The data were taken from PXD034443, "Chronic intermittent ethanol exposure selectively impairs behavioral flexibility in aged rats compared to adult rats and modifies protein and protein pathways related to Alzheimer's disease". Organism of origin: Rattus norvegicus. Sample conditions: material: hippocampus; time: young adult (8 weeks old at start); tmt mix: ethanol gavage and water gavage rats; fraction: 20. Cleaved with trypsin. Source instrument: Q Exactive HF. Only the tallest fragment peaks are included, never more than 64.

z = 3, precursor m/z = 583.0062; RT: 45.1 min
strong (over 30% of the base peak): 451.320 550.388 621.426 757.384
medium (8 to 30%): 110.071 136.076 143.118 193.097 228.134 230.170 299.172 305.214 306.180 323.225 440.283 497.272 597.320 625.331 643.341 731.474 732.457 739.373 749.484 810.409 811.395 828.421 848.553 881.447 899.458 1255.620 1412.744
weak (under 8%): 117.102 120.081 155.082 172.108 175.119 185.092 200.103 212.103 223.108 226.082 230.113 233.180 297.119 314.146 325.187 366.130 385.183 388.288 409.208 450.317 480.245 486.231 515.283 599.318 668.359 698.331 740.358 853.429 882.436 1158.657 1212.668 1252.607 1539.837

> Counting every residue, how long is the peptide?
14 residues in total.

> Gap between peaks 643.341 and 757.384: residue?
Peak-to-peak difference 114.043; matches asparagine (N), residue mass 114.043.

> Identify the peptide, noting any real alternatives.
QTITAQNAAVQAVK[+304.2071] - 99%

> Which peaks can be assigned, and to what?
mz,ion
172.108,internal-AQ-CO
200.103,internal-AQ
212.103,b(2)-H2O
228.134,internal-VQ
230.113,b(2)
299.172,internal-AVQ
305.214,whole tag
314.146,internal-AQN
325.187,b(3)-H2O
385.183,internal-AQNA
451.320,y(1)
497.272,b(5)-H2O
515.283,b(5)
550.388,y(2)
621.426,y(3)
625.331,b(6)-H2O
643.341,b(6)
731.474,y(4)-H2O
732.457,y(4)-NH3
739.373,b(7)-H2O
740.358,b(7)-NH3
749.484,y(4)
757.384,b(7)
810.409,b(8)-H2O
811.395,b(8)-NH3
828.421,b(8)
848.553,y(5)
881.447,b(9)-H2O
882.436,b(9)-NH3
899.458,b(9)

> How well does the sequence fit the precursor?
Calculated m/z 583.0060 implies an error of +0.4 ppm.

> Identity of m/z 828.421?
Peak at m/z 828.421, assigned b(8): the first 8 residues (QTITAQNA), charge 1+.